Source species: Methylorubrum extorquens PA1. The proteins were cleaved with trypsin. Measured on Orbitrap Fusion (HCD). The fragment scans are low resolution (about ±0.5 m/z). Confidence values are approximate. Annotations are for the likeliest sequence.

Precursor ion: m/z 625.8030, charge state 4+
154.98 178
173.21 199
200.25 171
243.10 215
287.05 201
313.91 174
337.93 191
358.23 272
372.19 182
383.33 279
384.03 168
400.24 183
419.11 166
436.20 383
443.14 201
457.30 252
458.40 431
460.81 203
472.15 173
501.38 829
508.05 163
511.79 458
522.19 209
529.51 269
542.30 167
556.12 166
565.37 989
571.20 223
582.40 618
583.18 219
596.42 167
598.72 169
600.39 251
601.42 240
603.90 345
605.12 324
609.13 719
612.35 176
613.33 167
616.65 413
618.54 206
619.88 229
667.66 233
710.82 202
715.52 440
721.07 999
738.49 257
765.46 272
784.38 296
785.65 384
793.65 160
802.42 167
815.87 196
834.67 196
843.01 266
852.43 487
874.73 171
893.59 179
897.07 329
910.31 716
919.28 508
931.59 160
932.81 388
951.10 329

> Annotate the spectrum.
200.25,y2-18
358.23,b7^2+
436.20,y4
501.38,b5
565.37,y5
600.39,b6
612.35,b11^2+
715.52,b7
721.07,y13^2+
765.46,y7
785.65,y14^2+
843.01,y15^2+
893.59,y9 or y16^2+
919.28,b17^2+
931.59,b9
951.10,y17^2+

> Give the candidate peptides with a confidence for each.
* KGDTVVDTDEYIRDGATVEAM[Oxidation]AK (prob. 0.99)

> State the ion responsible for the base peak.
The peak at m/z 721.07 comes from y13^2+, that is, the last 13 residues (YIRDGATVEAMAK), charge 2+.